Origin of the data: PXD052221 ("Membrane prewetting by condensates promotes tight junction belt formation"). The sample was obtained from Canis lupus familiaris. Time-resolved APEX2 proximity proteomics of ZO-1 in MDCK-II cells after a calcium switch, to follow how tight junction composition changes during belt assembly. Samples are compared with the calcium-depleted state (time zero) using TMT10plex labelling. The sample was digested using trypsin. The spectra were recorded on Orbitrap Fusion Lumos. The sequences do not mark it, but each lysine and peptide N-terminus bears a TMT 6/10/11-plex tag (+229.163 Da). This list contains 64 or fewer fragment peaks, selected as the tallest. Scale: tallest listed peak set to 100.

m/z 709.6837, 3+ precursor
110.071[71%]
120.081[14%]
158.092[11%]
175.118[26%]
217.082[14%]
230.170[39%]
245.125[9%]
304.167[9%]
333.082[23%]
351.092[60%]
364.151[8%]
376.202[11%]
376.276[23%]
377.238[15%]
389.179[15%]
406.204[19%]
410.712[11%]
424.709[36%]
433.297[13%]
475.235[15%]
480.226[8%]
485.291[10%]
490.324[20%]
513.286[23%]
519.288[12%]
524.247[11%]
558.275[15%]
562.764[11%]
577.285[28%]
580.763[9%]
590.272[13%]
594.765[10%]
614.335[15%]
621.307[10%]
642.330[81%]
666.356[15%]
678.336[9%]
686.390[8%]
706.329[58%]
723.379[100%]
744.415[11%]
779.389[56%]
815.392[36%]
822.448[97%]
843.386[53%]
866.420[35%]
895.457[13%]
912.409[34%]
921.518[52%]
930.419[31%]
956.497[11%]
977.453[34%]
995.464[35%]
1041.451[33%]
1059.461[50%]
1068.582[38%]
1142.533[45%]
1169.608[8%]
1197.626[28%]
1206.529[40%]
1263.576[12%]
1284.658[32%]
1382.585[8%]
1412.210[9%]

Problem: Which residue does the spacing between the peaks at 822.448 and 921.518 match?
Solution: For a gap of 99.070, the match is valine (V), with residue mass 99.068.

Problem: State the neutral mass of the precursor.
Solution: It is 2126.029 Da, since (m/z − 1.00728) × 3 gives that value.

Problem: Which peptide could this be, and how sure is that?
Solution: M(ox)AEEHSEFVVGFISGSR (0.99)

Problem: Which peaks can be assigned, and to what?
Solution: 110.071 [immonium H], 120.081 [immonium F], 158.092 [y1-NH3], 175.118 [y1], 217.082 [internal SE], 230.170 [whole tag], 245.125 [y2-NH3], 304.167 [internal VGF], 364.151 [internal SEF], 389.179 [y4-NH3], 406.204 [y4], 513.286 [b3-CH4SO], 519.288 [y5], 577.285 [b3], 594.765 [b8-H2O 2+], 642.330 [b4-CH4SO], 666.356 [y6], 678.336 [a4], 706.329 [b4], 723.379 [y7], 779.389 [b5-CH4SO], 815.392 [a5], 822.448 [y8], 843.386 [b5], 866.420 [b6-CH4SO], 912.409 [b6-H2O], 921.518 [y9], 930.419 [b6], 995.464 [b7-CH4SO], 1041.451 [b7-H2O], 1059.461 [b7], 1068.582 [y10], 1142.533 [b8-CH4SO], 1197.626 [y11], 1206.529 [b8], 1284.658 [y12]